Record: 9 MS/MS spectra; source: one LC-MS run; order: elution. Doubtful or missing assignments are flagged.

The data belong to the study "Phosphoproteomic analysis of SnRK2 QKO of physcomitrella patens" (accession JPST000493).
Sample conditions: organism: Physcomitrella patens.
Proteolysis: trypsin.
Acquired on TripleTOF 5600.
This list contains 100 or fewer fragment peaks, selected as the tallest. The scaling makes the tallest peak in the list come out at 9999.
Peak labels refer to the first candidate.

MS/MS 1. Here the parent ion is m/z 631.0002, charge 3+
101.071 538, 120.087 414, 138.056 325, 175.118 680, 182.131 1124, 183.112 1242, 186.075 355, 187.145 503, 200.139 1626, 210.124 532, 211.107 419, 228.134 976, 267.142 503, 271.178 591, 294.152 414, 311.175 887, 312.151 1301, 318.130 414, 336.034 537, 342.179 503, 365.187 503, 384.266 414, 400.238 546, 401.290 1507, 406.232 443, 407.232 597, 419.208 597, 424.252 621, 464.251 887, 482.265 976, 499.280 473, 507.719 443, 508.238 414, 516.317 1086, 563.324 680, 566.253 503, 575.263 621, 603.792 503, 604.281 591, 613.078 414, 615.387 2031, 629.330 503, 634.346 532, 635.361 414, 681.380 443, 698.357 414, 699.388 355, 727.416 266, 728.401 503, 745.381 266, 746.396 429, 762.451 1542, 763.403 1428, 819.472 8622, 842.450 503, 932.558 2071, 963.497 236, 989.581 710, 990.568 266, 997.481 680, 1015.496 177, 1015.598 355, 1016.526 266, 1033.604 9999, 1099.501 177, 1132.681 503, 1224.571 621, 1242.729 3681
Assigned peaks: y3 +M[Oxidation]AK 365.19, y4 +V 464.25, y5 +V 563.32, y7 +EA 763.40, y9++ +SI 482.27, b3 +VNQ 342.18, b10 1015.50, y2-H2O 200.14, imm. Q 101.07
Candidate sequences:
* VNQIGSVTESIEAVVM[Oxidation]AK | 0.90
Modifications: oxidation on M16
Error: +1.0 ppm
Explained intensity: 11%
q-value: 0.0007
Likely also present: QVTLGFVDLLR/2 at m/z 630.87, with y1 175.12, b2 228.13, y3 401.29, y4 516.32, y5 615.39, y6 762.45, y7 819.47, y8 932.56, y9 1033.60, y10 1132.68

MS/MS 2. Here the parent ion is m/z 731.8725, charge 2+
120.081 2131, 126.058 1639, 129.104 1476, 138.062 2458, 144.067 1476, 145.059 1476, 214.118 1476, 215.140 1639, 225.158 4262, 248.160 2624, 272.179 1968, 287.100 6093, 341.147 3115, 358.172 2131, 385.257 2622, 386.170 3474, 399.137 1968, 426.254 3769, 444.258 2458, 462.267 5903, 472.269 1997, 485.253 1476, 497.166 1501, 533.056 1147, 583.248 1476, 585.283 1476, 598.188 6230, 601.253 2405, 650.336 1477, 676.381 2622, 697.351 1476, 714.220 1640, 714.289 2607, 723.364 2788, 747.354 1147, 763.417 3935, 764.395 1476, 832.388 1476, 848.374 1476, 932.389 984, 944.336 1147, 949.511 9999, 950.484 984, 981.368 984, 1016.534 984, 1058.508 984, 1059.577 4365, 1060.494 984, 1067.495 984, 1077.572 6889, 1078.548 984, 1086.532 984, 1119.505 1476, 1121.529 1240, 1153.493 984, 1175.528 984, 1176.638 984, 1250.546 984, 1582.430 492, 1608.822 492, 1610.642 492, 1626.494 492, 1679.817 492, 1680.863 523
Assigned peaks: y2 +TK 248.16, y6 676.38, y7 +S 763.42, y9 +SV 949.51, y10 +Q 1077.57, y11 +V 1176.64, b3 +DGN 287.10, b4 +V 386.17, b6 +QS 601.25, y4-H2O 472.27, y10-H2O 1059.58, b6-H2O 583.25, a2 145.06, a4 358.17, p-NH3++ 723.36
Candidate sequences:
* DGNVQSVSVSELTK | 0.99
Modifications: none
Error: -0.4 ppm
Explained intensity: 39%
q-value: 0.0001

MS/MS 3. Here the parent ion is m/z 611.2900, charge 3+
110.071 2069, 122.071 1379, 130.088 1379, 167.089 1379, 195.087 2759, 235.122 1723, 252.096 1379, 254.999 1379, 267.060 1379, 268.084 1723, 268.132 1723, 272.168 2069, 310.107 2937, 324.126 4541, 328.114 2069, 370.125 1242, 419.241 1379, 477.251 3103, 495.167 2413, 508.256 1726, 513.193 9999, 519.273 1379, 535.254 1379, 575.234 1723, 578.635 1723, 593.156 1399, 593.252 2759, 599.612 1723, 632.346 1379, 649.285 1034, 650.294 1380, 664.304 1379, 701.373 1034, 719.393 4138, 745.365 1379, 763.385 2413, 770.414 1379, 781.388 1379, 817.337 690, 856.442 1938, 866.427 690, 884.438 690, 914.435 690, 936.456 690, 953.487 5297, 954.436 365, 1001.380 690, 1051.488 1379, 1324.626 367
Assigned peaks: y7 954.44, y8 +P 1051.49, y11 +SSV 1324.63, b2 +GH 195.09, b3 +E 324.13, b5 +AL 508.26, b8 +SSV 781.39, y4-H3PO4 519.27, y5-H3PO4 632.35, y6-H3PO4 719.39, y7-H3PO4 856.44, y8-H3PO4 953.49, y8-H3PO4++ 477.25, y14-H3PO4++ 770.41, b7-H2O 664.30, b8-H2O 763.39, p-H3PO4+++ 578.64, int PH 235.12, imm. H 110.07
Candidate sequences:
* GHEALSSVPHSLS[Phospho]FQR | 0.98
Modifications: phosphorylation on S13
Error: +3.7 ppm
Explained intensity: 44%

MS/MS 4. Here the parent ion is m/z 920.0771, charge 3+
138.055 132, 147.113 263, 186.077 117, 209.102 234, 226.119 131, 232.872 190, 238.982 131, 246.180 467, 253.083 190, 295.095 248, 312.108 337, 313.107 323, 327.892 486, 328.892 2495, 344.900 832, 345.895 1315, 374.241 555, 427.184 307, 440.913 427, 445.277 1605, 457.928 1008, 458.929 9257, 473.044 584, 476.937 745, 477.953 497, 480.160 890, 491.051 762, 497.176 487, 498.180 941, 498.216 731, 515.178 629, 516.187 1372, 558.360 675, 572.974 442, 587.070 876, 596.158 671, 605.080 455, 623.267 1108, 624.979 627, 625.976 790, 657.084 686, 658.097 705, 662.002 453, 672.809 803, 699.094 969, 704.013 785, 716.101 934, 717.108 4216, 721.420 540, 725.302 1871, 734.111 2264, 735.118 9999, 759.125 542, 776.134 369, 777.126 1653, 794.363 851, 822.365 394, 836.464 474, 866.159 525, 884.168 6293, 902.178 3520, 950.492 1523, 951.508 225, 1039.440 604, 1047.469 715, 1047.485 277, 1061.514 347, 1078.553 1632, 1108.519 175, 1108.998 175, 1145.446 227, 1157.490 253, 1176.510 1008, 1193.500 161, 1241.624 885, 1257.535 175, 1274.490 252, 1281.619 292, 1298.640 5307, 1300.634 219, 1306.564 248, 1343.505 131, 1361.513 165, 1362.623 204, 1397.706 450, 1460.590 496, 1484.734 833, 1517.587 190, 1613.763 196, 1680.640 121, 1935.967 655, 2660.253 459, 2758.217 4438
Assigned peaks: y1 +K 147.11, y2 +V 246.18, y3 +Q 374.24, y4 +A 445.28, y5 +I 558.36, y6 +Y 721.42, y7 +D 836.46, y8 +N 950.49, y9 +Q 1078.55, y10 +Y 1241.62, y11 +G 1298.64, y12 +V 1397.71, y13 +S 1484.73, y14 +E 1613.76, y17 +PPQ 1935.97, b2 +HA 209.10, b4 +M[Oxidation]A 427.18, b5 +A 498.22, b11 1145.45, b12 +E 1274.49, b13 +S 1361.51, b14 +V 1460.59, b15 +G 1517.59, b16 +Y 1680.64, b21++ 1157.49, b24++ +AQV 1306.56, y9-NH3 1061.51, y11-NH3 1281.62, b8-H3PO4 725.30, b9-H3PO4 822.37, b11-H3PO4 1047.47, b12-H3PO4 1176.51, b13-H2O 1343.51, b14-H3PO4 1362.62, p 2758.22
Candidate sequences:
* HAM[Oxidation]AASAS[Phospho]PPQESVGYQNDYIAQVK | 0.75
* HAM[Oxidation]AAS[Phospho]ASPPQESVGYQNDYIAQVK | 0.25
Too few site-determining ions to place the modification firmly.

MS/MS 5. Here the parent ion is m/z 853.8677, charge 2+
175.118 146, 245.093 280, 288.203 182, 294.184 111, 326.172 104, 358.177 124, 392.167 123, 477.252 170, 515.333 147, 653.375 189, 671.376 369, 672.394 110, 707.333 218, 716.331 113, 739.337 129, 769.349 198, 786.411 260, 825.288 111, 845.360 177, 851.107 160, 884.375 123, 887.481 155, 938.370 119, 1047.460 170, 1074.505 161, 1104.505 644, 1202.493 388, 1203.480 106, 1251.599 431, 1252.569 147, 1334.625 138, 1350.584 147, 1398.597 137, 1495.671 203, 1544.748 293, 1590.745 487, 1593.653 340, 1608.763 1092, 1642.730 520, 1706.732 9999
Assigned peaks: y1 +R 175.12, y2 +L 288.20, y4 +QV 515.33, y6 +SS[Phospho] 769.35, y7 +D 884.38, y10 +GC[Carbamidomethyl]T 1202.49, y13 +PM[Oxidation]F 1593.65, b3 +LPM[Oxidation] 358.18, b8 938.37, y6-H3PO4 671.38, y7-H3PO4 786.41, y10-H3PO4 1104.51, y11-H3PO4 1251.60, y12-H3PO4 1398.60, y13-H3PO4 1495.67, p-NH3++ 845.36
Candidate sequences:
* LPM[Oxidation]FGC[Carbamidomethyl]TDSS[Phospho]QVLR | 0.50
* LPM[Oxidation]FGC[Carbamidomethyl]TDS[Phospho]SQVLR | 0.50
Too few site-determining ions to place the modification firmly.

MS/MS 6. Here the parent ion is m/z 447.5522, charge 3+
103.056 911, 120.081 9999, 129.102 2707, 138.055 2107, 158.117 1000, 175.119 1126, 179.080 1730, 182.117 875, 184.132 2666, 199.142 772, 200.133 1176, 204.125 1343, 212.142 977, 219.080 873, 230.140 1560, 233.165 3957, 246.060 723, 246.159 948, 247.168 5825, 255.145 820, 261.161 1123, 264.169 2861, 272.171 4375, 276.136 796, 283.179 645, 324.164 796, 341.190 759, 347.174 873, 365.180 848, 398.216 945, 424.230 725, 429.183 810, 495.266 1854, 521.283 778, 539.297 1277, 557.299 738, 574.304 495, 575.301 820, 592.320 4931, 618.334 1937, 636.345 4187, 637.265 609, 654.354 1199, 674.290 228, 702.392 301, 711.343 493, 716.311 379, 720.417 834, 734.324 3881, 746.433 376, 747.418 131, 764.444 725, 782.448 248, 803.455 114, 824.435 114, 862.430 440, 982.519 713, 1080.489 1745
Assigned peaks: y1 +R 175.12, y2 +P 272.17, y5 +PTS[Phospho] 637.27, y6 +P 734.32, y9 +AM[Oxidation]K 1080.49, b2 +FL 261.16, y2-NH3 255.15, y3-H3PO4 341.19, y5-H3PO4 539.30, y6-H3PO4 636.35, y6-H2O 716.31, y7-H3PO4 764.44, y9-H3PO4 982.52, a2 233.17, int AM[Oxidation] 219.08, int M[Oxidation]K 276.14, int AM[Oxidation]K 347.17, imm. F 120.08
Candidate sequences:
* FLAM[Oxidation]KPPTS[Phospho]PR | 0.98
Modifications: oxidation on M4 and phosphorylation on S9
Error: -0.9 ppm
Explained intensity: 44%

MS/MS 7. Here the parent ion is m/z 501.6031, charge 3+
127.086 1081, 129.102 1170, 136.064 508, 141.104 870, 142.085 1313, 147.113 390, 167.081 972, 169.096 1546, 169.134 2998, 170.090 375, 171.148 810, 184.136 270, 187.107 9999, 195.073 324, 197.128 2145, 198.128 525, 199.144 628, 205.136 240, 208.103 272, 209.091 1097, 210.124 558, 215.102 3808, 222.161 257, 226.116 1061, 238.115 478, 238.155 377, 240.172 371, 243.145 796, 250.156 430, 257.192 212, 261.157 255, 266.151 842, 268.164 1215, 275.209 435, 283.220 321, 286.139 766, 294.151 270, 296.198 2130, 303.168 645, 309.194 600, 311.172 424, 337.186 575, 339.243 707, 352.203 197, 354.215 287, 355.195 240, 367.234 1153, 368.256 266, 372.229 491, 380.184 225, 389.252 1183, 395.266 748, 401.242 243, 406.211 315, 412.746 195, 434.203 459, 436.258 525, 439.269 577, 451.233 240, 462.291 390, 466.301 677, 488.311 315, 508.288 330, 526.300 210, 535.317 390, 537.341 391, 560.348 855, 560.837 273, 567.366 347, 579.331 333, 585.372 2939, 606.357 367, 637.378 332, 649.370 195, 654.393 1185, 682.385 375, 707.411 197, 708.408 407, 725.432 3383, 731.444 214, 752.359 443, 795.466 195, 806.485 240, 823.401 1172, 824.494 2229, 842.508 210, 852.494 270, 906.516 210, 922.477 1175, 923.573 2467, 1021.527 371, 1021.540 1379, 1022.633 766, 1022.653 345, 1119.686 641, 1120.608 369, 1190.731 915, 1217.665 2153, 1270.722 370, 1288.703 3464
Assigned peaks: y1 +K 147.11, y2 +K 275.21, y3 +N 389.25, y4 +V 488.31, y5 +P 585.37, y6 +S[Phospho] 752.36, y7 +A 823.40, y8 +V 922.48, y9 +V 1021.54, y10 +V 1120.61, y11 +P 1217.67, y12 +A 1288.70, b2 +DV 215.10, b3 +A 286.14, y1-H2O 129.10, y3-NH3 372.23, y6-H3PO4 654.39, y7-H3PO4 725.43, y8-H3PO4 824.49, y8-H3PO4++ 412.75, y9-H3PO4 923.57, y9-H3PO4++ 462.29, y10-H3PO4 1022.63, y11-H3PO4 1119.69, y11-H3PO4++ 560.35, y12-H3PO4 1190.73, a2 187.11, int AP-CO 141.10, int AP 169.10, int PV-CO 169.13, int VV-CO 171.15, int PV 197.13, int VV 199.14, int NK 243.15, int VAP 268.16, int PVV 296.20, int PVN 311.17, int VAPV 367.23, int PVVV 395.27, int PVNK 439.27, int PVVVA 466.30
Candidate sequences:
* DVAPVVVAS[Phospho]PVNKK | 0.99
Modifications: phosphorylation on S9
Error: -2.0 ppm
Explained intensity: 71%
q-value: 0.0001

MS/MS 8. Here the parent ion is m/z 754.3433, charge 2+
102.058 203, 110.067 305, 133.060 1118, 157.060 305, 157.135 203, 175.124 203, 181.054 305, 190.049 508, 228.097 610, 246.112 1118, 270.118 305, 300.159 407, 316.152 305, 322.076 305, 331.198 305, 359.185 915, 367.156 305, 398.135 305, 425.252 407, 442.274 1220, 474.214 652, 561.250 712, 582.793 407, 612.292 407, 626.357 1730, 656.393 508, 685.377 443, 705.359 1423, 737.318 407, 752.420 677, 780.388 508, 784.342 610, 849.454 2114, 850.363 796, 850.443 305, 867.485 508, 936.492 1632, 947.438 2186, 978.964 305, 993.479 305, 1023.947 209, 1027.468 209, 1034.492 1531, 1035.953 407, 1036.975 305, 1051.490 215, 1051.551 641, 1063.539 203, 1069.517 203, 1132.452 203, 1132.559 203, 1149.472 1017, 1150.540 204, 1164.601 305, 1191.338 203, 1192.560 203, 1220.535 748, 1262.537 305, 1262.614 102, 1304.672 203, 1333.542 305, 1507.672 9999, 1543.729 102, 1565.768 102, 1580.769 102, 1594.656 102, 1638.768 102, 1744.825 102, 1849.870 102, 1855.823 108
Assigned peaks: y4 442.27, y6 +PS 626.36, y8 +GS[Phospho] 850.36, y9 +P 947.44, y11 +DS 1149.47, b3 +SSA 246.11, b4 +L 359.19, b5 +D 474.21, b6 +S 561.25, b14 1333.54, y4-NH3 425.25, y8-H3PO4 752.42, y9-H3PO4 849.45, y10-H3PO4 936.49, y11-H3PO4 1051.49, y11-NH3 1132.45, y12-H3PO4 1164.60, y12-H3PO4++ 582.79, b2-H2O 157.06, b3-H2O 228.10, b9-H3PO4 784.34, p-H3PO4++ 705.36, p 1507.67, int PGS[Phospho] 322.08
Candidate sequences:
* SSALDSPGS[Phospho]PSPGLR | 0.98
Modifications: phosphorylation on S9
Error: +0.3 ppm
Explained intensity: 66%
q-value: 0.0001

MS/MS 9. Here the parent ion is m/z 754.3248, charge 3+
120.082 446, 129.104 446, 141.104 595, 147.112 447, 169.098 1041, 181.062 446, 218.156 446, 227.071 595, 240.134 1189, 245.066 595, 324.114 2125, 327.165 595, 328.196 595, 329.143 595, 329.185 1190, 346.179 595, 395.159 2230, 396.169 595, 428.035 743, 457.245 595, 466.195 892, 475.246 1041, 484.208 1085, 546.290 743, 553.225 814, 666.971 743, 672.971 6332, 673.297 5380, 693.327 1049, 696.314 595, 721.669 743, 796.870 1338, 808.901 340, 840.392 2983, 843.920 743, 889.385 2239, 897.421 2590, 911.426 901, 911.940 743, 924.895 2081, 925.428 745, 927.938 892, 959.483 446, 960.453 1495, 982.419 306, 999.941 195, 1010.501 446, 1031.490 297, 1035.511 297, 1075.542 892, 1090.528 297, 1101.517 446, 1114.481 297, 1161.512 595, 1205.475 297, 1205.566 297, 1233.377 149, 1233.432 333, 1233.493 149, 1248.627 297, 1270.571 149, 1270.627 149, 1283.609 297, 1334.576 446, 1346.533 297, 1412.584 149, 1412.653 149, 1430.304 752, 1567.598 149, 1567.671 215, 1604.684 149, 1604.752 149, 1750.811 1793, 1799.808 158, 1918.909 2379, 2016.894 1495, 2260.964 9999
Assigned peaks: y1 +K 147.11, y4 +EQA 475.25, y5 +A 546.29, y6 +M[Oxidation] 693.33, y7 +F 840.39, y8 +G 897.42, y9 +L 1010.50, y16++ 889.39, y17++ +A 924.90, y19 +PA 2016.89, y19+++ 672.97, b5 484.21, y1-H2O 129.10, y3-NH3 329.19, y4-H2O 457.25, y10-CH4SO 1075.54, y15-H3PO4++ 796.87, y17-H3PO4 1750.81, y18-H3PO4++ 911.43, y19-H3PO4 1918.91, y19-H2O++ 999.94, b3-H2O 324.11, b4-H2O 395.16, b5-H2O 466.20, b6-H2O 553.23, b12-H2O 1233.43, b13-H2O 1346.53, p-H3PO4+++ 721.67, p 2260.96, int PA-CO 141.10, int PA 169.10, int PAA 240.13, int PAAS 327.17, imm. F 120.08
Candidate sequences:
* EDPAASGS[Phospho]GNRELGFM[Oxidation]AEQAK | 0.90
* EDPAAS[Phospho]GSGNRELGFM[Oxidation]AEQAK | 0.05
Too few site-determining ions to place the modification firmly.
Modifications: phosphorylation on S8 and oxidation on M16
Error: +2.6 ppm
Explained intensity: 69%